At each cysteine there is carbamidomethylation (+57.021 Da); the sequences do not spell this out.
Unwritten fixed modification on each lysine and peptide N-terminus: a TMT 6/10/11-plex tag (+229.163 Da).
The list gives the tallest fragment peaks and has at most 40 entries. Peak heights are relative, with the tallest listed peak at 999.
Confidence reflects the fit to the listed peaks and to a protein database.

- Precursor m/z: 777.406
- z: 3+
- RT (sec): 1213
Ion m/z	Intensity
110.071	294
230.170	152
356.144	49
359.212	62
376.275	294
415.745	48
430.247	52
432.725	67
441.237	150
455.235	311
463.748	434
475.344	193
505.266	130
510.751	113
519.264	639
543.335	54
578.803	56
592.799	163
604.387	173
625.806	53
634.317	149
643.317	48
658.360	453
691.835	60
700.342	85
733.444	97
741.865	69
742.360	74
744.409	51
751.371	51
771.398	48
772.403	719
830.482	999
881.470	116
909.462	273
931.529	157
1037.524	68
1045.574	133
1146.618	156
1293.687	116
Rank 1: EALDNHQFTNTPEEVK
Assignment confidence: 0.99
PTMs: only the fixed ones | Molecular formula: C96[13C]8H162N24[15N]2O34 | Calculated mass: 2329.1956 Da | Observed mass: 2329.196 Da | Order not shown by the fragments: P12-E13
Peak assignments:
110.071 → immonium H
230.170 → cleaved tag
356.144 → internal PEE
359.212 → b1
376.275 → y1
415.745 → y5++
430.247 → b2
455.235 → b6++
475.344 → y2
510.751 → b7-NH3++
519.264 → b7++
543.335 → b3
592.799 → b8++
604.387 → y3
634.317 → b9-H2O++
643.317 → b9++
658.360 → b4
691.835 → b10-NH3++
700.342 → b10++
741.865 → b11-H2O++
742.360 → b11-NH3++
744.409 → a5
771.398 → precursor-H2O+++
772.403 → b5
830.482 → y5
881.470 → a6
909.462 → b6
931.529 → y6
1037.524 → b7
1045.574 → y7
1146.618 → y8
1293.687 → y9

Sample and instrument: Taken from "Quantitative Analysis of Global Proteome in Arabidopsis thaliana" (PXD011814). The sample comes from Arabidopsis thaliana. Conditions of this sample: material: seedling. The proteins had been digested by trypsin. Precursors were fragmented using HCD; instrument: Q Exactive.